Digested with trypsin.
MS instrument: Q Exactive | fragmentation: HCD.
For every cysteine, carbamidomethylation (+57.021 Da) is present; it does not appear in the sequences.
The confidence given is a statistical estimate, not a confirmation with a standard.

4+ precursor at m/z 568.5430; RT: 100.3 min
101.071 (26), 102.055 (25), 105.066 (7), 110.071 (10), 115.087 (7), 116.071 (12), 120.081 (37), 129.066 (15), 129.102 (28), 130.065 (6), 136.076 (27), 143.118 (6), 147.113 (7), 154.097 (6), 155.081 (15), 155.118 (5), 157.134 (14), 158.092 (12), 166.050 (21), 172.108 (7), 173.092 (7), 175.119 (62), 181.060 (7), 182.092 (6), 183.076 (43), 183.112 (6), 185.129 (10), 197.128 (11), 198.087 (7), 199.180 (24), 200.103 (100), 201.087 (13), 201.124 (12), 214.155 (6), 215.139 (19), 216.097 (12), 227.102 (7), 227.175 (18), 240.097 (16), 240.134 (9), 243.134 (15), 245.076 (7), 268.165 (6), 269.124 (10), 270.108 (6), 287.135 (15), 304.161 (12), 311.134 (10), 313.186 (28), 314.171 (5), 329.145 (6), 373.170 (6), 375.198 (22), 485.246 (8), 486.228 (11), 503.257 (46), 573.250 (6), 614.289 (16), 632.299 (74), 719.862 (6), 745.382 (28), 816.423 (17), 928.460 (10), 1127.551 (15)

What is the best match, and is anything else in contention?
AQILEAEKDEISQALEQAER [secure]

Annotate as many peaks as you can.
101.071: imm Q; 102.055: imm E; 157.134: int AL-CO; 158.092: y1-NH3; 172.108: a2; 173.092: int EA-CO; 175.119: y1; 182.092: b2-H2O; 183.076: b2-NH3; 183.112: int IS-H2O; 185.129: int AL; 198.087: int SQ-H2O; 199.180: int IL-CO; 200.103: b2; 201.087: int EA; 201.124: int IS; 215.139: int LE-CO; 216.097: int SQ; 227.175: int IL; 243.134: int LE; 245.076: int DE; 287.135: y2-NH3; 304.161: y2; 311.134: int EQA-H2O; 313.186: b3; 314.171: int LEA; 329.145: int EQA; 373.170: int EKD; 375.198: y3; 485.246: y4-H2O; 486.228: y4-NH3; 503.257: y4; 614.289: y5-H2O; 632.299: y5; 719.862: b13-NH3++; 745.382: y6; 816.423: y7; 1127.551: b10